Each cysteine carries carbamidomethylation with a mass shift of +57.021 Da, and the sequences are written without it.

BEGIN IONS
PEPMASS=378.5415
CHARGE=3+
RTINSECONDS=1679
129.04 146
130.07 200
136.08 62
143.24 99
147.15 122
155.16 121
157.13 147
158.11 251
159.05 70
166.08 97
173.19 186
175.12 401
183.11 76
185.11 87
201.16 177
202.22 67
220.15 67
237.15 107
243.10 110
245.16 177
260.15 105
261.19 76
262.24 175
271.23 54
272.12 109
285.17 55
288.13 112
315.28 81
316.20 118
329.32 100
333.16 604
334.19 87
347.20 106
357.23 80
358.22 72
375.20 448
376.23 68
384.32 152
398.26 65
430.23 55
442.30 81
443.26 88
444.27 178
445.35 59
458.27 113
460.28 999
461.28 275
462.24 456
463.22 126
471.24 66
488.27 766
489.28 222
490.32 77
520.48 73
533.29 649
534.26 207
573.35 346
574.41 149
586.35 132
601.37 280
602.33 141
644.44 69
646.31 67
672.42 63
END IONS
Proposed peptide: RMSLLAEASR
Posterior probability: 99%
Close rivals: n/a
PTMs: none | Formula: C46H84N16O15S | Theoretical neutral mass: 1132.6023 Da | Precursor error: +0.3 ppm | Bond coverage: 8 of 9 | Observed mass: 1132.603 Da
Peaks accounted for:
- 175.12: y1
- 262.24: y2
- 333.16: y3
- 462.24: y4
- 533.29: y5
- 646.31: y6
- 288.13: b2
- 375.20: b3
- 488.27: b4
- 601.37: b5
- 672.42: b6
- 157.13: y1-H2O
- 158.11: y1-NH3
- 316.20: y3-NH3
- 444.27: y4-H2O
- 271.23: b2-NH3
- 357.23: b3-H2O
- 260.15: a2
- 347.20: a3
- 460.28: a4
- 376.23: b3 isotope
- 445.35: y4-H2O isotope
- 463.22: y4 isotope
- 534.26: y5 isotope
- 602.33: b5 isotope

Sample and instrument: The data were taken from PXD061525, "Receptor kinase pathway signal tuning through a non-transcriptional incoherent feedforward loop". The sample was prepared from Arabidopsis thaliana. Digestion of the proteins employed trypsin. Acquisition instrument: Orbitrap Fusion. Low-resolution MS/MS; allow 0.5 m/z on fragment masses.